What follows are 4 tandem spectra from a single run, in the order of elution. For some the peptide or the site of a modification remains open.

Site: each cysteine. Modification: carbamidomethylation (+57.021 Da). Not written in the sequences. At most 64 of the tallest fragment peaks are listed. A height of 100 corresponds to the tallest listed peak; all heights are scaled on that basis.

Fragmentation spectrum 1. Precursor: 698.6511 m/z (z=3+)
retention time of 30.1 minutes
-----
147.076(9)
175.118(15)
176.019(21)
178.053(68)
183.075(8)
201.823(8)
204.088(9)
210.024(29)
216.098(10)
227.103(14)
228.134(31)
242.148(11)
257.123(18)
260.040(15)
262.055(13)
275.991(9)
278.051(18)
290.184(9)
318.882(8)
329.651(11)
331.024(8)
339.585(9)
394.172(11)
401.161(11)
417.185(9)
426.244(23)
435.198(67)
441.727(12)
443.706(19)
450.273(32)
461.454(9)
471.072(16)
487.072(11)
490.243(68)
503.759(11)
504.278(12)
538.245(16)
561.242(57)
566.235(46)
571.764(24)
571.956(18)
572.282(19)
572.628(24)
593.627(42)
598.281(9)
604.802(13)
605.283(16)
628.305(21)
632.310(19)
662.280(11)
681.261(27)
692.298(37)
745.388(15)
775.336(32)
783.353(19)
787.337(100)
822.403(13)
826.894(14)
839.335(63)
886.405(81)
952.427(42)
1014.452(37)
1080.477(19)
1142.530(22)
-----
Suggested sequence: RAM(+15.99)ADPEVQQIMSDPAM(+31.99)R
Estimated confidence: long shot
Lower-ranked matches: RAM(+15.99)ADPEVQQIM(+31.99)SDPAMR, long shot
The peaks do not settle the modification site.
What each peak is for the leading candidate: y1 at 175.118, b6++ at 329.651, b7++ at 394.172, b8-NH3++ at 435.198, b8++ at 443.706, b5 at 561.242, b10++ at 571.764, b11++ at 628.305, b7 at 787.337, b8-CH4SO at 822.403, y7 at 839.335, b8 at 886.405, y8 at 952.427, y9 at 1080.477, b10 at 1142.530

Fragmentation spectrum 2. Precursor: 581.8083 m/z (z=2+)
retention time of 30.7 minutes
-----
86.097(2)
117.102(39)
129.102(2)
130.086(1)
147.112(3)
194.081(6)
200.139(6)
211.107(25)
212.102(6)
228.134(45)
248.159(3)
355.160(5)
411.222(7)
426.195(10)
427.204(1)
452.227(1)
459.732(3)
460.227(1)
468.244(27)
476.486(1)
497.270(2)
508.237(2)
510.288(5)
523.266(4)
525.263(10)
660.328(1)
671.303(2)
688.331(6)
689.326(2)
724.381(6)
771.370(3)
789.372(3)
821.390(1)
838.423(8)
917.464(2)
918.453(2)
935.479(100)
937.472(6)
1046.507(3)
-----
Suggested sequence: VQPNE(+14.02)AVYTK
Estimated confidence: very likely
Error: -0.8 ppm | Backbone bonds with an ion: 7 of 9 | Species: Homo sapiens | Order not fixed by the main ion series: V1-Q2, E5-A6
What each peak is: y1-H2O at 129.102, y1-NH3 at 130.086, y1 at 147.112, a2 at 200.139, b2-NH3 at 211.107, int PN at 212.102, b2 at 228.134, y2 at 248.159, int PNE(+14.02) at 355.160, y3 at 411.222, int PNE(+14.02)A at 426.195, y8-NH3++ at 459.732, y8++ at 468.244, y4 at 510.288, y9-H2O++ at 523.266, int PNE(+14.02)AV at 525.263, int PNE(+14.02)AVY at 688.331, y6 at 724.381, y7 at 838.423, y8-H2O at 917.464, y8-NH3 at 918.453, y8 at 935.479, y9-NH3 at 1046.507

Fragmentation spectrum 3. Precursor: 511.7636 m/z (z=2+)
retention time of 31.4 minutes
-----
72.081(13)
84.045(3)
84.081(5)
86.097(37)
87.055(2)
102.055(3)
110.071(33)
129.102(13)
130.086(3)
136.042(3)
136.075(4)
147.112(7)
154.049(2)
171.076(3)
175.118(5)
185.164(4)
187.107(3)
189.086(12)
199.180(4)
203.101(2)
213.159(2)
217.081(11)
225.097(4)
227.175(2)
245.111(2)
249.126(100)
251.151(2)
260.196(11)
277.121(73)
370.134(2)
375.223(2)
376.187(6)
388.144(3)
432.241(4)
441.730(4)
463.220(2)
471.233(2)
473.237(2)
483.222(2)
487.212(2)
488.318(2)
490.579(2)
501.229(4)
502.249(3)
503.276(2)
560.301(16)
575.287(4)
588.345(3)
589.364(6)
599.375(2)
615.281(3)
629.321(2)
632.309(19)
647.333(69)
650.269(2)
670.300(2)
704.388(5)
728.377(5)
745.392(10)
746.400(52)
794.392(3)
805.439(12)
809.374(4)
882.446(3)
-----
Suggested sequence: M(+31.99)LVSGAGDIK
Estimated confidence: very likely
Error: +1.2 ppm | Backbone bonds with an ion: 8 of 9 | Order not fixed by the main ion series: M1-L2
What each peak is: imm V at 72.081, imm K-NH3 at 84.081, imm L/I at 86.097, y1-H2O at 129.102, y1-NH3 at 130.086, a1 at 136.042, y1 at 147.112, int LV-CO at 185.164, int VS at 187.107, int LV at 213.159, a2 at 249.126, y2 at 260.196, b2 at 277.121, y3 at 375.223, b3 at 376.187, y4 at 432.241, b4 at 463.220, y5 at 503.276, y6 at 560.301, y7-H2O at 629.321, y7 at 647.333, y8 at 746.400

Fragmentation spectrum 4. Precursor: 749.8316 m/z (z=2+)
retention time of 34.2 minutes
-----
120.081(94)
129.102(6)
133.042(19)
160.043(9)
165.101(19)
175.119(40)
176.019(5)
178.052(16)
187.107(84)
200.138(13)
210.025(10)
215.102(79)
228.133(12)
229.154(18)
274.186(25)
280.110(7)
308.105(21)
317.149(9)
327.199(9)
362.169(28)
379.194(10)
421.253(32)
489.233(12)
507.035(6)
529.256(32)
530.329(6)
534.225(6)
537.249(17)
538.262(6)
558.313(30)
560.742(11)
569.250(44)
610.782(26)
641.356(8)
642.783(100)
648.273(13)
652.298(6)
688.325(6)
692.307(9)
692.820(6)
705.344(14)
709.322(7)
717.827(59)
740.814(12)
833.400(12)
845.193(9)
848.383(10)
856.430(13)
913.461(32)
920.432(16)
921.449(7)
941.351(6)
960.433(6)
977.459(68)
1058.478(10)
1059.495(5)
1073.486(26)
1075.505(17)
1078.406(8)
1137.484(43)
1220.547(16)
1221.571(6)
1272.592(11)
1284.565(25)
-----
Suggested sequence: DVFCGSQM(+15.99)HFVR
Estimated confidence: near certain
Error: -0.4 ppm | Backbone bonds with an ion: 11 of 11 | Species: Homo sapiens | Specificity: one end was not made by the enzyme | Order not fixed by the main ion series: none
What each peak is: imm F at 120.081, imm C(cam) at 133.042, y1 at 175.119, a2 at 187.107, b2 at 215.102, y2 at 274.186, int FC-CO at 280.110, int FC at 308.105, b3 at 362.169, y3 at 421.253, y8++ at 489.233, y9-CH4SO++ at 537.249, y4 at 558.313, y9-NH3++ at 560.742, y9++ at 569.250, y10-CH4SO++ at 610.782, y10++ at 642.783, y5-NH3 at 688.325, y11++ at 692.307, y5 at 705.344, precursor-CH4SO++ at 717.827, precursor-H2O++ at 740.814, y6 at 833.400, y8-CH4SO at 913.461, y7 at 920.432, b8 at 941.351, y8-NH3 at 960.433, y8 at 977.459, y9-CH4SO at 1073.486, b9 at 1078.406, y9 at 1137.484, y10 at 1284.565

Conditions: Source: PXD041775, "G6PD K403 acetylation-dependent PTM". The sample analysed here came from Homo sapiens. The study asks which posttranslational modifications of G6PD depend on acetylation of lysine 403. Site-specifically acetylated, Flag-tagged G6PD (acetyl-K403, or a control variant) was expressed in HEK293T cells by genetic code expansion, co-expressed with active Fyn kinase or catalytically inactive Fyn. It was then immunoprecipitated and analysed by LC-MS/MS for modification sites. Sample conditions: strain: HEK293T; material: immunoprecipitated Flag-tagged G6PD (gel band); extract: anti-Flag immunoprecipitation, in-gel tryptic digest. For digestion, trypsin was used. Fragmentation was carried out by HCD, with Q Exactive as the instrument.